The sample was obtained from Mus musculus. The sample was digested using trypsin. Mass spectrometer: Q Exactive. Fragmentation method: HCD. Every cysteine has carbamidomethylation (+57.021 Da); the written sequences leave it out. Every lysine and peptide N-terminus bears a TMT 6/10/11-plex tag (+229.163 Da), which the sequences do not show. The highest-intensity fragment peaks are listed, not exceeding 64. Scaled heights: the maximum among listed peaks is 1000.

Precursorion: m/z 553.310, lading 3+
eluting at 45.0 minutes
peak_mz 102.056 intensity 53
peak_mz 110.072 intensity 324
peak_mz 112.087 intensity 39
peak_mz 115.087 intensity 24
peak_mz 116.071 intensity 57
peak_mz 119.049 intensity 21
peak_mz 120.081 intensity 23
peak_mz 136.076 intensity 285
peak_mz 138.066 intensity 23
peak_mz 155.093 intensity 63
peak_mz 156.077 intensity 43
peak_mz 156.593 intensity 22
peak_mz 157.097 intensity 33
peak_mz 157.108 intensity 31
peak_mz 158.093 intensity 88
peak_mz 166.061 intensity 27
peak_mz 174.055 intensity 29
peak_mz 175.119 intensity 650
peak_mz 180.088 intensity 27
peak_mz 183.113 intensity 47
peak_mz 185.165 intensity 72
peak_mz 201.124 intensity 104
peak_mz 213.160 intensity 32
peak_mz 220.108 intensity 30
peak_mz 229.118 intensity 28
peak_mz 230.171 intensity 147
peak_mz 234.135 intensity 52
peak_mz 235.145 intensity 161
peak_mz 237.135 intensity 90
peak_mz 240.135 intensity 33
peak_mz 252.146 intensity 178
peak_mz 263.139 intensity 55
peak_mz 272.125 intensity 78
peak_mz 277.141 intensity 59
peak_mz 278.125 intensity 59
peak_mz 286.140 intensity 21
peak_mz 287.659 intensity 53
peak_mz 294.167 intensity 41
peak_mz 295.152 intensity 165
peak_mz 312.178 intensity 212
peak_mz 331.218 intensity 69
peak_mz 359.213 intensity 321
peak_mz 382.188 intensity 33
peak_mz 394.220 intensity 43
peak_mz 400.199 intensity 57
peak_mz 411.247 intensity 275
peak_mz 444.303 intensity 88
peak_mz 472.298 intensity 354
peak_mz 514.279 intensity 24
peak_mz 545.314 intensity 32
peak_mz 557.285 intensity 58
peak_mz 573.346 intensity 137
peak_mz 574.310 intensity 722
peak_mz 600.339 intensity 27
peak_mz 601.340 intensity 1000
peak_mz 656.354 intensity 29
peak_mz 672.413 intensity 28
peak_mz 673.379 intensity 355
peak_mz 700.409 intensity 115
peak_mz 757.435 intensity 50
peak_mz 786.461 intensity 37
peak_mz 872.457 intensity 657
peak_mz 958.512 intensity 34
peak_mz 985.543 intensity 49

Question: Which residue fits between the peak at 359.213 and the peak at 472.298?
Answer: Difference 113.085, in line with leucine or isoleucine (L/I) (residue mass 113.084).

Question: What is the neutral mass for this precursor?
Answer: Result 1656.908 Da; calc: (m/z − 1.00728) × 3.

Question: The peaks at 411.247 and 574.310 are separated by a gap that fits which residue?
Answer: Gap 163.063: tyrosine (Y), residue mass 163.063.

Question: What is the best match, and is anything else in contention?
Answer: ELEVGDIVYVHR [99%]

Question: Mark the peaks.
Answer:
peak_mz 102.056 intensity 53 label imm(E)
peak_mz 110.072 intensity 324 label imm(H)
peak_mz 112.087 intensity 39 label imm(R-NH3)
peak_mz 115.087 intensity 24 label ?
peak_mz 116.071 intensity 57 label ?
peak_mz 119.049 intensity 21 label ?
peak_mz 120.081 intensity 23 label ?
peak_mz 136.076 intensity 285 label imm(Y)
peak_mz 138.066 intensity 23 label ?
peak_mz 155.093 intensity 63 label ?
peak_mz 156.077 intensity 43 label ?
peak_mz 156.593 intensity 22 label y_2++
peak_mz 157.097 intensity 33 label internal VG
peak_mz 157.108 intensity 31 label y_1-H2O
peak_mz 158.093 intensity 88 label y_1-NH3
peak_mz 166.061 intensity 27 label ?
peak_mz 174.055 intensity 29 label ?
peak_mz 175.119 intensity 650 label y_1
peak_mz 180.088 intensity 27 label ?
peak_mz 183.113 intensity 47 label ?
peak_mz 185.165 intensity 72 label internal IV-CO
peak_mz 201.124 intensity 104 label internal EV-CO
peak_mz 213.160 intensity 32 label internal IV
peak_mz 220.108 intensity 30 label ?
peak_mz 229.118 intensity 28 label internal EV
peak_mz 230.171 intensity 147 label intact tag
peak_mz 234.135 intensity 52 label ?
peak_mz 235.145 intensity 161 label internal VY-CO
peak_mz 237.135 intensity 90 label internal VH
peak_mz 240.135 intensity 33 label ?
peak_mz 252.146 intensity 178 label ?
peak_mz 263.139 intensity 55 label internal VY
peak_mz 272.125 intensity 78 label internal VGD
peak_mz 277.141 intensity 59 label ?
peak_mz 278.125 intensity 59 label ?
peak_mz 286.140 intensity 21 label internal EVG
peak_mz 287.659 intensity 53 label y_4++
peak_mz 294.167 intensity 41 label y_2-H2O
peak_mz 295.152 intensity 165 label y_2-NH3
peak_mz 312.178 intensity 212 label y_2
peak_mz 331.218 intensity 69 label a_1
peak_mz 359.213 intensity 321 label b_1
peak_mz 382.188 intensity 33 label ?
peak_mz 394.220 intensity 43 label y_3-NH3
peak_mz 400.199 intensity 57 label internal YVH
peak_mz 411.247 intensity 275 label y_3
peak_mz 444.303 intensity 88 label a_2
peak_mz 472.298 intensity 354 label b_2
peak_mz 514.279 intensity 24 label ?
peak_mz 545.314 intensity 32 label ?
peak_mz 557.285 intensity 58 label y_4-NH3
peak_mz 573.346 intensity 137 label a_3
peak_mz 574.310 intensity 722 label y_4
peak_mz 600.339 intensity 27 label ?
peak_mz 601.340 intensity 1000 label b_3
peak_mz 656.354 intensity 29 label y_5-NH3
peak_mz 672.413 intensity 28 label a_4
peak_mz 673.379 intensity 355 label y_5
peak_mz 700.409 intensity 115 label b_4
peak_mz 757.435 intensity 50 label b_5
peak_mz 786.461 intensity 37 label y_6
peak_mz 872.457 intensity 657 label b_6
peak_mz 958.512 intensity 34 label y_8
peak_mz 985.543 intensity 49 label b_7